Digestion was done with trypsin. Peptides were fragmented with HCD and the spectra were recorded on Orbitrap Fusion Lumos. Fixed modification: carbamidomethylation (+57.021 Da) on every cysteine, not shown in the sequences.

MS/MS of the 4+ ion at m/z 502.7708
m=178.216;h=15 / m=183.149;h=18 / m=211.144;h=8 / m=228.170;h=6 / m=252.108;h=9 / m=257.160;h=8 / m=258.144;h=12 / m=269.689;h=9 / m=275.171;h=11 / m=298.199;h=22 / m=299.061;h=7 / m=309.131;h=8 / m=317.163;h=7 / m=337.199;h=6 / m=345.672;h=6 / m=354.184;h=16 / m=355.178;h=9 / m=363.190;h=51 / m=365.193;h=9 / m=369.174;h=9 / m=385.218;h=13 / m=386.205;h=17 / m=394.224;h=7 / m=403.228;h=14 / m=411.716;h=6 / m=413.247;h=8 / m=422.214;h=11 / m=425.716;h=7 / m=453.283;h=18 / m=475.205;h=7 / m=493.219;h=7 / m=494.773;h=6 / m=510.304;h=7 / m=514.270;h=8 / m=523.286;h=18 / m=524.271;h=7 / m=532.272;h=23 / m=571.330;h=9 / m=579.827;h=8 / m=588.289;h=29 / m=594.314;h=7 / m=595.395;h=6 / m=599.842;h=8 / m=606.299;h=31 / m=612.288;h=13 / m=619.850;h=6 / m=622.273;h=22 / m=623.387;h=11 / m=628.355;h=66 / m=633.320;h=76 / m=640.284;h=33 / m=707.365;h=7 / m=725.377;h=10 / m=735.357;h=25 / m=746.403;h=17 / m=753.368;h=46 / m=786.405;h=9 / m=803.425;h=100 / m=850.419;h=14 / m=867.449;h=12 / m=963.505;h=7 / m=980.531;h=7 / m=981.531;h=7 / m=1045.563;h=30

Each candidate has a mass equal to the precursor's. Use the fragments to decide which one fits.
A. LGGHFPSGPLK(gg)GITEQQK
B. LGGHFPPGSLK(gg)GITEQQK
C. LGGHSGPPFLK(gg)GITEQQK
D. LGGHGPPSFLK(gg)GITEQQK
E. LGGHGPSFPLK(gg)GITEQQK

Candidate E, LGGHGPSFPLK(gg)GITEQQK. Number of matched b and y ions: 18 for A, 16 for B, 17 for C, 17 for D and 20 for E.

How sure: near certain
Identified fragments:
y(7): 803.43
y(5): 633.32
y(10)++: 628.36
b(8): 753.37
b(7): 606.30
y(8): 1045.56
b(7)-H2O: 588.29
b(8)-H2O: 735.36
y(4): 532.27
int. PLK(gg): 453.28
int. PL-CO: 183.15
y(8)++: 523.29
y(3)-NH3: 386.21
y(6): 746.40
b(9): 850.42
y(3): 403.23
y(3)-H2O: 385.22
y(2)-NH3: 258.14
b(16)++: 867.45
int. PLK(gg)GI: 623.39
b(5): 422.21
y(2): 275.17
a(8): 725.38
b(4): 365.19
y(7)-NH3: 786.41
int. GGH: 252.11
int. GGHG: 309.13
y(9)++: 579.83
int. PL: 211.14
y(2)-H2O: 257.16
b(10): 963.51
b(9)++: 425.72
int. PLK(gg)G: 510.30
y(5)++: 317.16
y(15)+++: 594.31
a(4): 337.20